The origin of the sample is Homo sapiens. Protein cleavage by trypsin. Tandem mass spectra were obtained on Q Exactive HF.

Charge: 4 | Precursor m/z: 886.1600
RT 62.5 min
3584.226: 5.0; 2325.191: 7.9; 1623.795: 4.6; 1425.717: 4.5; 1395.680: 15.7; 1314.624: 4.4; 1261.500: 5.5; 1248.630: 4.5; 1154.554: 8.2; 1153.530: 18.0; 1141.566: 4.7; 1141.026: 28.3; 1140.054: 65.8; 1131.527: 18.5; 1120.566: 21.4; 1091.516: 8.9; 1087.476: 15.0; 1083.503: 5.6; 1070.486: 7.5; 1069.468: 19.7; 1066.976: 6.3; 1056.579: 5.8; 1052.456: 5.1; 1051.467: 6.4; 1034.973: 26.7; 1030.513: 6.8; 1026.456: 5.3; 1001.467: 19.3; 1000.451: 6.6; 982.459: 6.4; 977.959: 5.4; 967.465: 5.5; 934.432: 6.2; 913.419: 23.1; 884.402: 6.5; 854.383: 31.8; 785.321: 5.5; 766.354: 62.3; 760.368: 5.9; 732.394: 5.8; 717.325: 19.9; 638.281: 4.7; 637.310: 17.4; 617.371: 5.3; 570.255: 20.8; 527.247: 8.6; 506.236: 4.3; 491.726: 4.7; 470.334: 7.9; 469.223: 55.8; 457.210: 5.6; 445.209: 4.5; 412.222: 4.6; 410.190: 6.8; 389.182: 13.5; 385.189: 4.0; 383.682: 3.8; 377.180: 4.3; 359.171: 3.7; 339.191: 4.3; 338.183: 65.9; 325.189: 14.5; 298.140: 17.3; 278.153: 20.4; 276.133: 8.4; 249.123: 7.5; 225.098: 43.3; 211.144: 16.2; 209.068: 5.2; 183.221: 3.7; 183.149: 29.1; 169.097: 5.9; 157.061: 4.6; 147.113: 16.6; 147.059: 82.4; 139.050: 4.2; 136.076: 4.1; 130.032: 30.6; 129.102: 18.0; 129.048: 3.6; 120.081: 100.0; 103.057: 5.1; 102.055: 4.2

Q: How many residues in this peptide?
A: Its length is 29 residues.

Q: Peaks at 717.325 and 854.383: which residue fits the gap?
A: Gap of 137.058 observed, consistent with residue mass 137.059 for histidine (H).

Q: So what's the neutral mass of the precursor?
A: First m/z − 1.00728, then × 4: 3540.611 Da.

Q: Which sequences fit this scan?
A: SHIMPAEFSSC(+57.02)P(+15.99)LNSDEEVNKWLHFYEMK (confidence 0.90)

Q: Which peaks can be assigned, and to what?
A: 102.055 is immonium E, 120.081 is immonium F, 129.102 is y1-H2O, 136.076 is immonium Y, 147.113 is y1, 169.097 is PA internal, 225.098 is b2, 278.153 is y2, 298.140 is PAE internal, 338.183 is b3, 359.171 is y5++, 383.682 is b7++, 385.189 is y8+++, 389.182 is y3-H2O, 445.209 is PAEF internal, 457.210 is b8++, 469.223 is b4, 491.726 is b9-H2O++, 570.255 is y4, 637.310 is b6, 717.325 is y5, 766.354 is b7, 854.383 is y6, 913.419 is b8, 934.432 is y14++, 967.465 is y7, 977.959 is y15++, 982.459 is b9-H2O, 1000.451 is b9, 1026.456 is y16-NH3++, 1034.973 is y16++, 1069.468 is b10-H2O, 1087.476 is b10, 1091.516 is y17++, 1153.530 is y8, 1395.680 is y10, 1623.795 is y12

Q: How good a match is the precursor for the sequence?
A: The error is +9.0 ppm relative to the theoretical m/z of 886.1520.

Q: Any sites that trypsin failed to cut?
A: 1 altogether: after K21.

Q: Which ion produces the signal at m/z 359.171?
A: m/z 359.171: y5++, the last 5 residues (FYEMK), charge 2+.

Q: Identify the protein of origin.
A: Ester hydrolase C11orf54 (C11orf54, Q9H0W9), residues 216 to 244.